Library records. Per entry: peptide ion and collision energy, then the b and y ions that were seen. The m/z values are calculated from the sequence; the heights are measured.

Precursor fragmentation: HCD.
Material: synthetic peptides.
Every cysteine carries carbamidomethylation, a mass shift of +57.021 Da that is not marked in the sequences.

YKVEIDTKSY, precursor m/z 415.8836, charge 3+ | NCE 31
[182.081,100] [y1] [249.632,2] [y4^2] [260.642,4] [b4^2] [269.113,13] [y2]
[292.166,26] [b2] [317.184,8] [b5^2] [391.234,16] [b3] [397.208,27] [y3]
[498.256,30] [y4] [520.277,44] [b4] [541.790,7] [y9^2] [613.283,41] [y5]
[633.361,3] [b5] [726.367,5] [y6] [855.409,2] [y7]

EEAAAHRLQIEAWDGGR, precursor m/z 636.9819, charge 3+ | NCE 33
[175.119,7] [y1] [259.092,25] [b2] [289.162,63] [y3] [330.130,12] [b3]
[401.167,4] [b4] [404.189,16] [y4] [439.728,1] [b8^2] [503.757,10] [b9^2]
[560.299,3] [b10^2] [590.268,21] [y5] [624.820,6] [b11^2] [650.841,25] [y11^2]
[660.339,3] [b12^2] [661.305,35] [y6] [719.371,70] [y12^2] [754.889,76] [y13^2]
[790.408,65] [y14^2] [825.927,100] [y15^2] [878.448,2] [b8] [890.448,8] [y16^2]
[903.432,15] [y8] [1006.506,3] [b9] [1031.490,4] [y9] [1144.575,7] [y10]

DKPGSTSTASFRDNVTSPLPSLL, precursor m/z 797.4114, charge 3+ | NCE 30
[132.102,6] [y1] [244.129,7] [b2] [245.186,30] [y2] [332.218,5] [y3]
[341.182,1] [b3] [398.203,1] [b4] [429.271,100] [y4] [485.235,2] [b5]
[586.283,1] [b6] [639.408,5] [y6] [673.315,2] [b7] [726.440,2] [y7]
[732.839,8] [b14^2] [774.363,1] [b8] [782.374,9] [b15^2] [832.897,12] [b16^2]
[845.400,3] [b9] [876.413,35] [b17^2] [924.940,11] [b18^2] [981.482,75] [b19^2]
[1073.524,13] [b21^2] [1079.500,1] [b11] [1130.066,1] [b22^2]

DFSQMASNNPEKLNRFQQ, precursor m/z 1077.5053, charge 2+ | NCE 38
[147.076,14] [y1] [263.103,100] [b2] [350.135,25] [b3] [478.193,20] [b4]
[578.305,17] [y4] [609.234,13] [b5] [692.347,43] [y5] [805.432,47] [y6]
[933.526,44] [y7] [1062.569,8] [y8] [1159.622,97] [y9] [1273.665,18] [y10]
[1387.708,9] [y11] [1474.740,21] [y12] [1545.777,8] [y13]

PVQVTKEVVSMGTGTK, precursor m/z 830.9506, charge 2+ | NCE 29
[147.113,7] [y1] [197.128,25] [b2] [305.182,18] [y3] [325.187,100] [b3]
[406.230,5] [y4] [424.255,53] [b4] [463.251,20] [y5] [525.303,22] [b5]
[594.292,14] [y6] [619.326,4] [y12^2] [653.398,8] [b6] [681.324,37] [y7]
[732.890,85] [y14^2] [780.392,37] [y8] [782.441,44] [b7] [879.460,35] [y9]
[881.509,19] [b8] [980.578,19] [b9] [1008.503,65] [y10] [1136.598,51] [y11]
[1198.650,6] [b11] [1237.646,87] [y12] [1255.672,5] [b12] [1336.714,46] [y13]
[1464.773,14] [y14]

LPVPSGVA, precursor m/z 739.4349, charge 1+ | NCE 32
[211.144,17] [b2] [246.145,1] [y3] [310.213,7] [b3] [333.177,3] [y4]
[407.265,3] [b4] [430.230,100] [y5] [494.297,2] [b5] [529.298,5] [y6]
[551.319,4] [b6] [626.351,5] [y7] [650.387,6] [b7]